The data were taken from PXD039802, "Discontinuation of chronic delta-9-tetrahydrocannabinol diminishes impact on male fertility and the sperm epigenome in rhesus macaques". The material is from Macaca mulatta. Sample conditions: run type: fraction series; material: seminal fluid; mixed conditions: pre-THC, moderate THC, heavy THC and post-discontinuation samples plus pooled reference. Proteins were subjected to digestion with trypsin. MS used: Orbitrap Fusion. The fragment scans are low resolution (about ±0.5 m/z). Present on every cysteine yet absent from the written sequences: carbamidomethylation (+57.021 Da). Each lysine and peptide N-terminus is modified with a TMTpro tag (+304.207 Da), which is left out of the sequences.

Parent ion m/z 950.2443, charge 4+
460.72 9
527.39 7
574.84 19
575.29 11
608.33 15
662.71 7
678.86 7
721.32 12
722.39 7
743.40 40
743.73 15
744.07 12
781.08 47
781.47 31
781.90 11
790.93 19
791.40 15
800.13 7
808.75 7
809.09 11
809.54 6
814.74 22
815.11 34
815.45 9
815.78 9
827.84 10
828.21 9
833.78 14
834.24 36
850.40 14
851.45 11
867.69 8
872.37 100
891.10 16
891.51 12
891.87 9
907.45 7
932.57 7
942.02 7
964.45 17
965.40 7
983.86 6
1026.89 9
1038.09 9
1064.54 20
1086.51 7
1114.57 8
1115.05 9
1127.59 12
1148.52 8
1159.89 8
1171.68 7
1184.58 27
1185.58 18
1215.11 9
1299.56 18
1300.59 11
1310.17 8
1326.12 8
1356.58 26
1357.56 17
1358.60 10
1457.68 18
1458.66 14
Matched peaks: {"y5+": 608.33, "y6+": 721.32, "y7+": 850.40, "y8+": 964.45, "y9+": 1127.59, "y10+": 1184.58, "y11+": 1299.56, "y12+": 1356.58, "y12++": 678.86, "y13+": 1457.68, "y21++": 1326.12, "b5++": 460.72, "b7+": 1148.52, "b7++": 574.84, "b8++": 790.93, "b14++": 1115.05, "b14+++": 743.40, "b15+++": 781.08, "b16+++": 815.11, "b17+++": 834.24, "b18+++": 872.37, "y8+ M+1": 965.40, "y10+ M+1": 1185.58, "y11+ M+1": 1300.59, "y12+ M+1": 1357.56, "y13+ M+1": 1458.66}
Call: RPSCDIDKPPPNIELTGN[Deamidated]GYNELTGQFR, very likely, 90%
Mods: deamidation on N18; Elemental formula: C153[13C]14H263N41[15N]4O53S; Mass error: +3.7 ppm; Cleavages seen: 13 of 27; Order taken from the database: R1-D5, I6-D7, P9-E14, T24-R28